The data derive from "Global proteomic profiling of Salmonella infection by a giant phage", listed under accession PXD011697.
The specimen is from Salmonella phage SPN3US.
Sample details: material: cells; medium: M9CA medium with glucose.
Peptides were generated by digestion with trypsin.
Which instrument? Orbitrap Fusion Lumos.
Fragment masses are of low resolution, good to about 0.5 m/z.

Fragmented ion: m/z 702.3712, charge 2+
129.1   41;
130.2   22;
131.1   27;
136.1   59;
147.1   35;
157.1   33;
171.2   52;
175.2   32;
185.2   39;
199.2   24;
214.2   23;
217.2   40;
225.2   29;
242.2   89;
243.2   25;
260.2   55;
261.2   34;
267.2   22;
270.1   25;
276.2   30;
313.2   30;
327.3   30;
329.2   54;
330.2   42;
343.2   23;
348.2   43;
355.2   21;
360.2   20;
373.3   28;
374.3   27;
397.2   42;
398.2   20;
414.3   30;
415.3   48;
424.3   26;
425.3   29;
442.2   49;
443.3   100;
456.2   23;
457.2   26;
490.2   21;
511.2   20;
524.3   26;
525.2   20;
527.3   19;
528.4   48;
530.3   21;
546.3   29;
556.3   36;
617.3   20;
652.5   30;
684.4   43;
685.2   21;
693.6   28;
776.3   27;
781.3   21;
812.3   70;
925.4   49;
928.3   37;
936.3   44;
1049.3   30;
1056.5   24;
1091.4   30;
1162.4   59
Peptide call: IAYMLGQTEHLK (prob. 0.99)
PTMs: none | Chemical formula: C63H102N16O18S | Cleavages seen: 7 of 11 | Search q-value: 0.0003 | From protein: Putative HD domain protein (SPN3US_0251, G5DEZ4)
Annotated peaks: 147.1 [y1] | 260.2 [y2] | 397.2 [y3] | 812.3 [y7] | 925.4 [y8] | 1056.5 [y9] | 185.2 [b2] | 348.2 [b3] | 129.1 [y1-H2O] | 242.2 [y2-H2O] | 157.1 [a2] | 693.6 [precursor-H2O++] | 136.1 [immonium Y]